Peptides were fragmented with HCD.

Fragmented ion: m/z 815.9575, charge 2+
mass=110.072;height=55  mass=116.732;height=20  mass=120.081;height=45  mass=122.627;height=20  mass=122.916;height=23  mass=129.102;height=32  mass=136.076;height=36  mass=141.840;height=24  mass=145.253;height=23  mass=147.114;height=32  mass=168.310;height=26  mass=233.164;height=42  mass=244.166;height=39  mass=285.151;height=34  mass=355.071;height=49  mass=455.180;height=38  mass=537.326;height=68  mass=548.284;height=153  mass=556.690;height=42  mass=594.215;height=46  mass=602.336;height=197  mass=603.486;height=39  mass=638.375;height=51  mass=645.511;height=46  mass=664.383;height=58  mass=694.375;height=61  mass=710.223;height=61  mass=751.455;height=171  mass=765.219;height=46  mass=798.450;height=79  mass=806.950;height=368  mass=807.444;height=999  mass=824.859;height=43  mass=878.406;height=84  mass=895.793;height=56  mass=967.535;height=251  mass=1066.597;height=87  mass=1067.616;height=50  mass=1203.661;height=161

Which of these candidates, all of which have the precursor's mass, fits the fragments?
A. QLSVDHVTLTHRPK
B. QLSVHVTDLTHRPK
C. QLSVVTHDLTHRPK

QLSVHVTDLTHRPK, candidate B.

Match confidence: very high
Peak labels: 110.072 -> Imm-H, 129.102 -> y1-H2O, 147.114 -> y1, 244.166 -> y2, 537.326 -> y4, 548.284 -> b5-NH3, 602.336 -> y10^2+, 638.375 -> y5, 664.383 -> b6, 694.375 -> b12^2+, 751.455 -> y6, 806.950 -> p-H2O^2+, 807.444 -> p-NH3^2+, 967.535 -> y8, 1066.597 -> y9, 1203.661 -> y10